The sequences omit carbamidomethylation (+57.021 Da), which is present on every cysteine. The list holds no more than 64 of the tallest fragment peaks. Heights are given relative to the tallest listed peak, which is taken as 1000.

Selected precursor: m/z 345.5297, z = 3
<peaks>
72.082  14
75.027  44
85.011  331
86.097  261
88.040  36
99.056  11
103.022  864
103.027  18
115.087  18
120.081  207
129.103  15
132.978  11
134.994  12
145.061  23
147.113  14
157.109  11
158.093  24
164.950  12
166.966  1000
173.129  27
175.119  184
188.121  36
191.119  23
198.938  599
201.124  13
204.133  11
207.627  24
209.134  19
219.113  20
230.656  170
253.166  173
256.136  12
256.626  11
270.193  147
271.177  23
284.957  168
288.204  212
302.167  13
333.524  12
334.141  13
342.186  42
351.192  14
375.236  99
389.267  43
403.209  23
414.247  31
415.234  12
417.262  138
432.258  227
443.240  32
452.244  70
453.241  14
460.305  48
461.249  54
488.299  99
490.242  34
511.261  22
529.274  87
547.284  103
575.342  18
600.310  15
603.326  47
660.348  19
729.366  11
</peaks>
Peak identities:
* 86.097 = imm. L/I
* 88.040 = imm. D
* 120.081 = imm. F
* 157.109 = y1-H2O
* 158.093 = y1-NH3
* 175.119 = y1
* 188.121 = y3²⁺
* 207.627 = y4-H2O²⁺
* 209.134 = b3²⁺
* 253.166 = b2-NH3
* 270.193 = b2
* 271.177 = y2-NH3
* 288.204 = y2
* 302.167 = b5²⁺
* 334.141 = int FAD
* 375.236 = y3
* 389.267 = a3
* 414.247 = y4-H2O
* 415.234 = y4-NH3
* 417.262 = b3
* 432.258 = y4
* 452.244 = y8-H2O²⁺
* 460.305 = a4
* 461.249 = y8²⁺
* 488.299 = b4
* 490.242 = int RFAD
* 529.274 = y5-H2O
* 547.284 = y5
* 600.310 = y6-H2O
* 603.326 = b5
* 660.348 = b6
* 729.366 = b7-H2O
Proposed peptides:
1. LRFADGSIR (confidence 99%)
Molecular formula: C45H75N15O13
Mass error: +0.4 ppm
Matched intensity: 41%
From protein: Succinate dehydrogenase [ubiquinone] flavoprotein subunit, mitochondrial (Sdha, Q8K2B3)
Protein positions: 499-507
Precursor neutral mass: 1033.567 Da

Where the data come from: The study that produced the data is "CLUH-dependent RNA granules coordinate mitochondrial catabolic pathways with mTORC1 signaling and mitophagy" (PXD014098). Species: Mus musculus. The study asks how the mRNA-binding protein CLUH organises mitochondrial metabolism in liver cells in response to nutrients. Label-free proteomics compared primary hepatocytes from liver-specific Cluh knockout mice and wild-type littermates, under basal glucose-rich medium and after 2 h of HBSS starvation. The sample: material: primary hepatocytes; genotype: liver-specific Cluh knockout. For digestion, trypsin was used. Spectra were acquired by HCD fragmentation; the instrument was Q Exactive.